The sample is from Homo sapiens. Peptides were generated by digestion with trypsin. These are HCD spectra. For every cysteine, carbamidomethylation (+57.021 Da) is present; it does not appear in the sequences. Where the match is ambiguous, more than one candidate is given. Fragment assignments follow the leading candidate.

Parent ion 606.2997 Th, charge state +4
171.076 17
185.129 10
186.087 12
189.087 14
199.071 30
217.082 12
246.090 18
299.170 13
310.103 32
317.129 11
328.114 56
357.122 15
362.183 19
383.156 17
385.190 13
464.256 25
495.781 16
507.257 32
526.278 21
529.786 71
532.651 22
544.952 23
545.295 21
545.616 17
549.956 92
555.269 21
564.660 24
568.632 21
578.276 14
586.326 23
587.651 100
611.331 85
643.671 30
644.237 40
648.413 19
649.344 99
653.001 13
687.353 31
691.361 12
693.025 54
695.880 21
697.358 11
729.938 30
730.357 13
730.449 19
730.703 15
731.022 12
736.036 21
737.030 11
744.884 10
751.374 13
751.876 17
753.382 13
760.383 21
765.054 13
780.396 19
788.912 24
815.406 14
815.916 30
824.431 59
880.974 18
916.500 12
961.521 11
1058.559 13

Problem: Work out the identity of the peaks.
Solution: 695.880 = y11++, 464.256 = y11+++, 788.912 = y13++ +AD, 526.278 = y13+++, 824.431 = y14++ +A, 549.956 = y14+++, 880.974 = y15++ +I, 587.651 = y15+++, 916.500 = y16++ +A, 611.331 = y16+++, 649.344 = y17+++ +N, 693.025 = y18+++ +M, 736.036 = y19+++ +E, 765.054 = y20+++ +S, 217.082 = b2 +ES, 744.884 = y12-NH3++, 780.396 = y13-NH3++, 815.916 = y14-NH3++, 199.071 = b2-H2O, 328.114 = b3-H2O, 644.237 = b6-H2O, 189.087 = a2, 185.129 = int(AI), 186.087 = int(NA), 246.090 = int(MN), 299.170 = int(NAI), 317.129 = int(MNA)

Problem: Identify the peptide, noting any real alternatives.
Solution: ESEMNAIAADMCTNARRVVRK
How sure: 99%

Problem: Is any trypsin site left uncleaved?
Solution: 3 missed: after R16, R17 and R20.

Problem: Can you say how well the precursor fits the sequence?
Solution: The m/z should be 606.2992 in theory, so the error is +0.9 ppm.

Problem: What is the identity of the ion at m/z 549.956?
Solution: The ion observed at m/z 549.956 is y14+++. It represents the last 14 residues (AADMCTNARRVVRK), charge 3+.

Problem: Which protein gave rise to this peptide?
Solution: Nucleus accumbens-associated protein 1 (NACC1, Q96RE7), residues 453 to 473.